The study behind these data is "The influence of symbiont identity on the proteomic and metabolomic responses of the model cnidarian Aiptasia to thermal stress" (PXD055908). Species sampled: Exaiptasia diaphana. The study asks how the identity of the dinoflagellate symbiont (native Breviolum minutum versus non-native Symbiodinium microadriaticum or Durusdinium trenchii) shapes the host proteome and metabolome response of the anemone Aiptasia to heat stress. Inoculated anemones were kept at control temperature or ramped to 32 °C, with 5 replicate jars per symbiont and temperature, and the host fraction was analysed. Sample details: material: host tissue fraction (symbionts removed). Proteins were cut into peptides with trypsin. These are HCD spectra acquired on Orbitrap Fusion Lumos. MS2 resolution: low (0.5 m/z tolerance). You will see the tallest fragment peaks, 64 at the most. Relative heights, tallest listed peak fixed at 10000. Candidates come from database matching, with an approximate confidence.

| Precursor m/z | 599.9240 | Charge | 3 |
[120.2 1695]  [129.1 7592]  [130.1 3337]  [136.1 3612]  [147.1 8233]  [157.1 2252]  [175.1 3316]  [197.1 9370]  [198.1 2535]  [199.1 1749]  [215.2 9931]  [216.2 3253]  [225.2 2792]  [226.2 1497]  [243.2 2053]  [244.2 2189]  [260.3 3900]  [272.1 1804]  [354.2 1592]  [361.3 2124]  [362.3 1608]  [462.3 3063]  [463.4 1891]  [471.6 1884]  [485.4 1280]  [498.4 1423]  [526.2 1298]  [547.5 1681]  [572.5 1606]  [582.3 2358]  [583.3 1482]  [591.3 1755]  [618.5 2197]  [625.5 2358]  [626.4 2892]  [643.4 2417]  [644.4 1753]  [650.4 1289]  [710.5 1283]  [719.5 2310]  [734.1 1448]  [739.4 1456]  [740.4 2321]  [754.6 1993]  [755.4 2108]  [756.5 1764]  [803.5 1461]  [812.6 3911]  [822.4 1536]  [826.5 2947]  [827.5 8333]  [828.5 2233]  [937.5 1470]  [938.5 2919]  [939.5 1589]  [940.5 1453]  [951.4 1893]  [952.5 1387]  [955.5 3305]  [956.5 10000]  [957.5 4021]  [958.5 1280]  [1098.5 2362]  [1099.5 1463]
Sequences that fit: {"SSDATTHFETAC[+57.0215]DDIK": "99%"}
Molecular formula: C73H112N20O31S
Theoretical neutral mass: 1796.7523 Da
Share of listed intensity explained: 34%
Bonds covered: 10 of 15
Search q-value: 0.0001
Protein: Rab GDP dissociation inhibitor (A0A913XNJ2)
Residues: 413-428
Organism: Exaiptasia diaphana
Neutral mass: 1796.750 Da
Stretches of unproven order: D3-A4, T10-A11, C12-D14
Interpreted peaks:
120.2  immonium F
129.1  y1-H2O
147.1  y1 or a2
157.1  b2-H2O
175.1  b2
243.2  y2-NH3
260.3  y2
272.1  b3-H2O
361.3  b4 or y6^2
462.3  b5
618.5  y10^2
650.4  y5
710.5  y12-H2O^2
719.5  y12^2
803.5  y14-H2O^2
812.6  y14^2
822.4  y7
826.5  b15^2
951.4  y8
952.5  y8 iso1
1098.5  y9
1099.5  y9 iso1